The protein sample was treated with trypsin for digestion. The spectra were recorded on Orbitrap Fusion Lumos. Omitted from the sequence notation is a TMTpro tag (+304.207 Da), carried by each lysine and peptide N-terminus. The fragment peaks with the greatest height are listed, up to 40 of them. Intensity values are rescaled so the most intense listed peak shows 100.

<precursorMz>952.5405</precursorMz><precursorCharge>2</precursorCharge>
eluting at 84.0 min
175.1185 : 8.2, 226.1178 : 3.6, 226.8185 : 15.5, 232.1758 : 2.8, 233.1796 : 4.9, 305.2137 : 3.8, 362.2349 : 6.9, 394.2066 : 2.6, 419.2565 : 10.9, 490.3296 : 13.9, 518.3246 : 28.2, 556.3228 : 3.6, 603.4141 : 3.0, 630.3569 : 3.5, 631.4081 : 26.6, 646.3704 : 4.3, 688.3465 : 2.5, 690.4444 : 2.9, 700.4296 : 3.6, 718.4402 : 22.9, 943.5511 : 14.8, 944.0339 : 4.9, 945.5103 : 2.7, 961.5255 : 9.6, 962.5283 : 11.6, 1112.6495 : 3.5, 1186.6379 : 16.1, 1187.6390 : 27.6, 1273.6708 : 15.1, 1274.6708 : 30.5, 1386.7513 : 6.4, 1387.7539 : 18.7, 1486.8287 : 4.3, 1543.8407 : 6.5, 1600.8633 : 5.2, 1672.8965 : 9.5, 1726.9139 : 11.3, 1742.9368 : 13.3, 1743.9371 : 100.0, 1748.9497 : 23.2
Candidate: GGVISPQPAFMQLVR (prob. 0.99)
Mods: only the fixed ones
Elemental formula: C80[13C]7H143N21[15N]2O22S
Calculated monoisotopic mass: 1903.0674 Da
Precursor error: -0.5 ppm
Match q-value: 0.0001
Peak assignments:
175.1185,y1
646.3704,y5
961.5255,y8
1186.6379,y10
1273.6708,y11
1386.7513,y12
362.2349,b1
419.2565,b2
518.3246,b3
631.4081,b4
718.4402,b5
943.5511,b7
700.4296,b5-H2O
490.3296,a3
603.4141,a4
690.4444,a5
944.0339,precursor-NH3^2
394.2066,internal PQPA
688.3465,internal PAFMQL
305.2137,tag ion
962.5283,y8+i